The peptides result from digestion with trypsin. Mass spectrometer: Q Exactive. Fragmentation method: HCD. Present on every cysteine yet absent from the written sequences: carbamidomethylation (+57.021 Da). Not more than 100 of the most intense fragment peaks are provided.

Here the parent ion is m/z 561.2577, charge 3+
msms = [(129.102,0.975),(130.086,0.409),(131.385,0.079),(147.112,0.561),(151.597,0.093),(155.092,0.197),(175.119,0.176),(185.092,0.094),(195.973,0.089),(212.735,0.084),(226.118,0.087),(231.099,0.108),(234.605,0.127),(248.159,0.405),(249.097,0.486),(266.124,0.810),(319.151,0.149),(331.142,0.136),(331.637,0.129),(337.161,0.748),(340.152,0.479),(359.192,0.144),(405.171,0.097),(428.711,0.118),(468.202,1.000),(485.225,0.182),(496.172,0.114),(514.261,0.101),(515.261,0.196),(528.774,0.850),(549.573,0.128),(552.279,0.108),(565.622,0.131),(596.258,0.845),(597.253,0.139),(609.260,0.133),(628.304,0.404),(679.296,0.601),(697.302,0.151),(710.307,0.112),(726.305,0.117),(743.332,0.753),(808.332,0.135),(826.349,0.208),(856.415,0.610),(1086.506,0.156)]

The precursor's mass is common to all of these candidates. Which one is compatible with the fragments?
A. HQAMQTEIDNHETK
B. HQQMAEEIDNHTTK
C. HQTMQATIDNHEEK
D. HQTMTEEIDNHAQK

Option A, HQAMQTEIDNHETK. Matches (b and y ions) = 15 for A, 5 for B, 3 for C and 2 for D.

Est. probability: 99%
Labelled peaks:
y(1)-18	129.102
y(1)-17	130.086
y(1)	147.112
TE internal	231.099
b(4)(2+)	234.605
y(2)	248.159
b(2)-17	249.097
b(2)	266.124
b(3)-18	319.151
QAM internal	331.142
b(3)	337.161
b(6)-18(2+)	340.152
y(3)-18	359.192
b(7)-17(2+)	405.171
y(7)(2+)	428.711
b(4)	468.202
y(4)	514.261
b(5)	596.258
y(5)	628.304
b(6)-18	679.296
b(6)	697.302
y(6)-17	726.305
y(6)	743.332
b(7)-18	808.332
b(7)	826.349
y(7)	856.415
y(9)	1086.506